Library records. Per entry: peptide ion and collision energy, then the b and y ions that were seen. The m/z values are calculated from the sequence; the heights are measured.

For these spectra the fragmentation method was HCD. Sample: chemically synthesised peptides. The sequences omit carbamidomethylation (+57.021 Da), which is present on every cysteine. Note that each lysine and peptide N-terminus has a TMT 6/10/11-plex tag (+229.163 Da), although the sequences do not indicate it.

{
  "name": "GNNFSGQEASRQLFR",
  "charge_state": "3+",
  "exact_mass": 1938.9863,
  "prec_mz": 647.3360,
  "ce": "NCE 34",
  "peaks": [[175.119, 81, "y1"], [287.192, 8, "b1"], [322.187, 12, "y2"], [401.235, 26, "b2"], [435.271, 11, "y3"], [439.254, 20, "y7^2+"], [503.775, 2, "y8^2+"], [515.278, 100, "b3"], [563.330, 17, "y4"], [567.804, 3, "y9^2+"], [596.315, 3, "y10^2+"], [639.831, 8, "y11^2+"], [662.346, 34, "b4"], [689.339, 10, "b11^2+"], [713.365, 9, "y12^2+"], [749.378, 21, "b5"], [753.368, 15, "b12^2+"], [770.387, 7, "y13^2+"], [806.399, 20, "b6"], [809.910, 14, "b13^2+"], [827.408, 4, "y14^2+"], [883.445, 22, "b14^2+"], [934.458, 14, "b7"], [1063.501, 7, "b8"], [1134.538, 4, "b9"], [1191.623, 2, "y10"], [1278.655, 2, "y11"]]
}

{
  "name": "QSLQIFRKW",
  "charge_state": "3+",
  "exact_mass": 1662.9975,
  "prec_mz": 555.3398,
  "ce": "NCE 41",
  "peaks": [[120.081, 28, "immonium F"], [205.097, 4, "y1"], [358.229, 32, "b1"], [433.266, 4, "y4^2+"], [445.261, 66, "b2"], [489.808, 3, "y5^2+"], [551.832, 10, "b7^2+"], [553.837, 5, "y6^2+"], [558.345, 78, "b3"], [562.355, 55, "y2"], [610.379, 7, "y7^2+"], [653.895, 26, "y8^2+"], [686.403, 100, "b4"], [799.488, 26, "b5"], [865.525, 9, "y4"], [946.556, 11, "b6"], [978.609, 6, "y5"], [1102.657, 7, "b7"], [1106.667, 9, "y6"], [1306.783, 11, "y8"]]
}

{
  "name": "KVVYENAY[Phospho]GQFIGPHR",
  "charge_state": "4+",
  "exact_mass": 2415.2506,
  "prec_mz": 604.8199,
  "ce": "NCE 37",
  "peaks": [[156.593, 2, "y2^2+"], [175.119, 28, "y1"], [205.119, 4, "y3^2+"], [233.630, 8, "y4^2+"], [290.172, 4, "y5^2+"], [294.218, 2, "b1^2+"], [312.178, 7, "y2"], [343.752, 5, "b2^2+"], [363.706, 1, "y6^2+"], [393.286, 25, "b3^2+"], [409.231, 21, "y3"], [466.252, 100, "y4"], [474.818, 25, "b4^2+"], [539.339, 59, "b5^2+"], [579.336, 45, "y5"], [587.428, 3, "b1"], [596.361, 99, "b6^2+"], [631.879, 96, "b7^2+"], [686.497, 3, "b2"], [726.405, 30, "y6"], [753.394, 28, "b8^2+"], [781.905, 27, "b9^2+"], [785.565, 4, "b3"], [845.934, 22, "b10^2+"], [854.463, 4, "y7"], [911.485, 16, "y8"], [919.468, 2, "b11^2+"], [948.628, 2, "b4"], [1077.671, 3, "b5"], [1154.514, 3, "y9"], [1191.714, 3, "b6"], [1262.751, 1, "b7"]]
}

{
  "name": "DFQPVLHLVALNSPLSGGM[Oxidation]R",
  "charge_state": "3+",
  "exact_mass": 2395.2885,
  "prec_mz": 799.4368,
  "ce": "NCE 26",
  "peaks": [[175.119, 4, "y1"], [345.197, 2, "b1"], [523.229, 6, "y5"], [533.798, 81, "b7^2+"], [590.340, 100, "b8^2+"], [620.324, 8, "b3"], [639.874, 77, "b9^2+"], [675.393, 96, "b10^2+"], [731.935, 37, "b11^2+"], [733.366, 27, "y7"], [734.390, 19, "y14^2+"], [788.956, 31, "b12^2+"], [790.932, 8, "y15^2+"], [816.445, 13, "b5"], [820.398, 19, "y8"], [832.472, 33, "b13^2+"], [929.529, 31, "b6"], [934.441, 38, "y9"], [937.541, 8, "b15^2+"], [981.057, 4, "b16^2+"], [1047.525, 25, "y10"], [1066.588, 4, "b7"], [1118.562, 38, "y11"], [1217.631, 37, "y12"], [1330.715, 12, "y13"], [1467.774, 4, "y14"]]
}

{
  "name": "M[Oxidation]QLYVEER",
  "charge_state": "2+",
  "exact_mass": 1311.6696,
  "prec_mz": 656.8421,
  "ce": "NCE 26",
  "peaks": [[175.119, 38, "y1"], [304.162, 100, "y2"], [377.206, 7, "b1"], [433.204, 2, "y3"], [505.264, 5, "b2"], [532.273, 4, "y4"], [618.348, 8, "b3"], [695.336, 6, "y5"], [781.412, 11, "b4"], [808.420, 5, "y6"], [880.480, 13, "b5"], [936.479, 10, "y7"], [1009.523, 48, "b6"], [1138.565, 16, "b7"]]
}